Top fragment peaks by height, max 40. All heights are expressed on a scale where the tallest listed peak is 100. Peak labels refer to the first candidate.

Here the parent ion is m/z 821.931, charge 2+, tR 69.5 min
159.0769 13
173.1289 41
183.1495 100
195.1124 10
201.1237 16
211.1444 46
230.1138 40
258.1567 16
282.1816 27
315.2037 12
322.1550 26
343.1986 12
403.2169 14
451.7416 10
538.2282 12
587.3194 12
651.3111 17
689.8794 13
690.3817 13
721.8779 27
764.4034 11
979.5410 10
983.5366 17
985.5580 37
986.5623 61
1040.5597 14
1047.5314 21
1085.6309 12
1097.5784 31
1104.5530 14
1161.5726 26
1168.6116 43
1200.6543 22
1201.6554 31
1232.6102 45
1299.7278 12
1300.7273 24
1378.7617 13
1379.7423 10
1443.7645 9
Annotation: y2 +M[+15.9949]R = 322.1550, y4 +TD = 538.2282, y5 +I = 651.3111, y6 +L = 764.4034, y8 +PW = 1047.5314, y9 +G = 1104.5530, y10 +G = 1161.5726, y11 +A = 1232.6102, y13²⁺ +PI = 721.8779, b2 +TV = 201.1237, y2-CH4SO = 258.1567, y5-CH4SO = 587.3194, y8-CH4SO = 983.5366, y9-CH4SO = 1040.5597, y10-CH4SO = 1097.5784, y11-CH4SO = 1168.6116, y13-CH4SO²⁺ = 689.8794, a2 = 173.1289, internal PIA = 282.1816, y13-CH4SO²⁺ 13C = 690.3817
Rank 1: TVPIAGGPWLITDM[+15.9949]R, probability 99%
PTMs: oxidation on M14
Bond coverage: 9 of 14
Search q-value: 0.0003
Source protein: Suppressor of fused homolog (SUFU, Q9UMX1)
Position in protein: 225-239
Protein's organism: Homo sapiens
Measured neutral mass: 1641.847 Da

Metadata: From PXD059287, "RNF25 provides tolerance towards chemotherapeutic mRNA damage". Sample organism: Homo sapiens. Sample details: strain: HAP1; material: cells; dose: 5 µM; time: 4 hours; extract: diGly (ubiquitin remnant) peptide enrichment. Digestion: trypsin. The spectra come from Q Exactive Plus, and fragmentation was by HCD.